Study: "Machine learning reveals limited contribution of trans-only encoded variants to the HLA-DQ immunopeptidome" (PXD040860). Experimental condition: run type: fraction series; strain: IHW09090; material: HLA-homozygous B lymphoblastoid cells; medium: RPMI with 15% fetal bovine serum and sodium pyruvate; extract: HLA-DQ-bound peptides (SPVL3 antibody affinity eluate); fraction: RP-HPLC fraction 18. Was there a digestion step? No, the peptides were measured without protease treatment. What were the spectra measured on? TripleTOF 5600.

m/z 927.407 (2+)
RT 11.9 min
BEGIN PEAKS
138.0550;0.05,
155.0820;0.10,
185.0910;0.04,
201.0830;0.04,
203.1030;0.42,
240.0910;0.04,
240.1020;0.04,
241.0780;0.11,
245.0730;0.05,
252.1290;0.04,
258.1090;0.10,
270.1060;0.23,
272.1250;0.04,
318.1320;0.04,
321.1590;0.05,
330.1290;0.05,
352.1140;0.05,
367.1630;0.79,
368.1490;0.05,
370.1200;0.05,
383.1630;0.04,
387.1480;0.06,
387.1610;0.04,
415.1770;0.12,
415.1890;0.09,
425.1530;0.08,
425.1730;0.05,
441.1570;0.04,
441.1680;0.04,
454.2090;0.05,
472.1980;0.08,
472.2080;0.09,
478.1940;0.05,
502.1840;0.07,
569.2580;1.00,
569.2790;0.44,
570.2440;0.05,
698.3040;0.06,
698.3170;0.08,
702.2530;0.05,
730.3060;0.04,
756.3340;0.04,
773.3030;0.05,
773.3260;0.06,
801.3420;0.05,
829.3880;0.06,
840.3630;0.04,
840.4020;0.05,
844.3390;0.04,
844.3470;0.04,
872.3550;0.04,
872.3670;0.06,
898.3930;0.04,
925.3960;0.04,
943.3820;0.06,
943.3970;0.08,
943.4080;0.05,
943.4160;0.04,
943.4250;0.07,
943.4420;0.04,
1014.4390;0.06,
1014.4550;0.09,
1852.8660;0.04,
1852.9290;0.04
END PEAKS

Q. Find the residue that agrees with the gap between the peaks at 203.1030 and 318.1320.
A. The observed gap, 115.0290, agrees with the residue mass of aspartate (D), 115.0269.

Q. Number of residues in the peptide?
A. It has 19 residues.

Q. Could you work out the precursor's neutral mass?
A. 1852.799 Da, which is the difference m/z − 1.00728 multiplied by 2.

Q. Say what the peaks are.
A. 203.1030 [y2+]; 318.1320 [y3+]; 415.1770 [y4+]; 569.2580 [y6+]; 698.3040 [y7+]; 840.3630 [y9+]; 472.2080 [b4+]; 801.3420 [b7+]; 872.3670 [b8+]; 943.3970 [b9+]; 1014.4390 [b10+]; 185.0910 [y2-H2O+]; 925.3960 [b9-H2O+]; 272.1250 [internal-EAA]; 330.1290 [internal-EEA]; 367.1630 [internal-PGPD]

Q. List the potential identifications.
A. VDEQEEAAAAAAEPGPDPS - secure

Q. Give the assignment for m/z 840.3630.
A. You are looking at y9+ at m/z 840.3630, which corresponds to the last 9 residues (AAEPGPDPS), charge 1+.

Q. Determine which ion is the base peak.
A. The peak at m/z 569.2580 comes from y6+, that is, the last 6 residues (PGPDPS), charge 1+.